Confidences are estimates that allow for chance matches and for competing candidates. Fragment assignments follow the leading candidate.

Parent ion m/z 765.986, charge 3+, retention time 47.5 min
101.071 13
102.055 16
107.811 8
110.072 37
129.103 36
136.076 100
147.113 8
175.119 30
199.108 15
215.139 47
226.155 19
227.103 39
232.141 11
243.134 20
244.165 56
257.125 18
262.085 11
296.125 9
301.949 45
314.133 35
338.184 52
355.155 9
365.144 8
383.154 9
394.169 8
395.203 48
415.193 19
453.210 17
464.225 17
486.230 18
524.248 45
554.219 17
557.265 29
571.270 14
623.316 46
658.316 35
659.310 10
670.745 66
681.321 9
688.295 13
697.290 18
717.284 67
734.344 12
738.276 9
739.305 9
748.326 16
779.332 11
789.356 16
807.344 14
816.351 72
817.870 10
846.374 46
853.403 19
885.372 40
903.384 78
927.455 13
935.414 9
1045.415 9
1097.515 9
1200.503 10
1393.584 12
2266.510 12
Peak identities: 136.076 imm Y | 903.384 b(8) | 816.351 b(7) | 717.284 b(6) | 846.374 y(9) | 885.372 b(8)-H2O | 227.103 int(PE) | 110.072 imm H | 314.133 int(SPE) | 658.316 y(7) | 557.265 y(6) | 415.193 y(4) | 697.290 y(14)++ | 486.230 y(5) | 257.125 y(2) | 554.219 b(5) | 102.055 y(1)-H2O | 789.356 y(8) | 199.108 int(PE-CO) | 1393.584 y(14) | 296.125 int(SPE-H2O)
Proposed sequence: HASEEYVSPESSM(+15.99)GMTAASAHT (99%)
Molecular formula: C93H142N26O38S2
Calculated mass: 2294.9420 Da
Share of listed intensity explained: 47%
Bonds covered: 11 of 21
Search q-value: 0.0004
Order not fixed by the main ion series: H1-E5, P9-M13, S19-A20, H21-T22

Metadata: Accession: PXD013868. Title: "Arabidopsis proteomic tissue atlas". organism=Arabidopsis thaliana. Sample conditions: strain: Columbia-0; genotype: wild type. Protein cleavage by trypsin. Spectra were recorded on Q Exactive HF using HCD fragmentation.